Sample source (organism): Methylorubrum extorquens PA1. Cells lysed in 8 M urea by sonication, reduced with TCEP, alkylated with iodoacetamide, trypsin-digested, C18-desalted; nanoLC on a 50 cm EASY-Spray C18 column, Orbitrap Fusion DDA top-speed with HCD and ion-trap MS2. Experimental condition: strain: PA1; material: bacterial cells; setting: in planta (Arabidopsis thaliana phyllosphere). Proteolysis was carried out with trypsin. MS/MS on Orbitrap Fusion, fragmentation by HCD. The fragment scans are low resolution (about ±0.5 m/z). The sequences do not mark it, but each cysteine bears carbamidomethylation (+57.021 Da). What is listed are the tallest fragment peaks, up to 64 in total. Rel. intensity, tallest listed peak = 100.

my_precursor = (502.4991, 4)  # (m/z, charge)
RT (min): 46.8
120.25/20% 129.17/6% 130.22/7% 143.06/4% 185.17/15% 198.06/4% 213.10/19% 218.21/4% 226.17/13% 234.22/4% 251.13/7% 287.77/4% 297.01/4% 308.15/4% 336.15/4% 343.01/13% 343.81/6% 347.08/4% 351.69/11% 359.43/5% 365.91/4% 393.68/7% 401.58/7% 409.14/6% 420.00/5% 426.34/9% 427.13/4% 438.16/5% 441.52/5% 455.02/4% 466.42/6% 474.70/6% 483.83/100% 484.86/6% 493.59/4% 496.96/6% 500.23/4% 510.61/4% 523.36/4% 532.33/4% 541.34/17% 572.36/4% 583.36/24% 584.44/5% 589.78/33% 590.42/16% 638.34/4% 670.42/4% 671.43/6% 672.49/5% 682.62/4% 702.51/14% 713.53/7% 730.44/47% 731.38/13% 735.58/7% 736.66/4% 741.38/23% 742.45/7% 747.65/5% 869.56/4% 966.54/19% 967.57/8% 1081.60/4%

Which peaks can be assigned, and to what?
y2	218.21
y5	541.34
y6	670.42
y7	741.38
y8	869.56
y9	966.54
y9++	483.83
y10	1081.60
y11++	589.78
b2	251.13
b3	308.15
b5	583.36
b6	730.44
y1-H2O	129.17
y5-H2O	523.36
a6	702.51
immonium F	120.25
b5 13C	584.44
b6 13C	731.38
y7 13C	742.45
y9 13C	967.57

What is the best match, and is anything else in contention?
LHGFQFVPDPQAEGHEAK
Confidence: firm

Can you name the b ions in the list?
b2, b3, b5 and b6.

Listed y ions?
y2, y5, y6, y7, y8, y9, y10 and y11.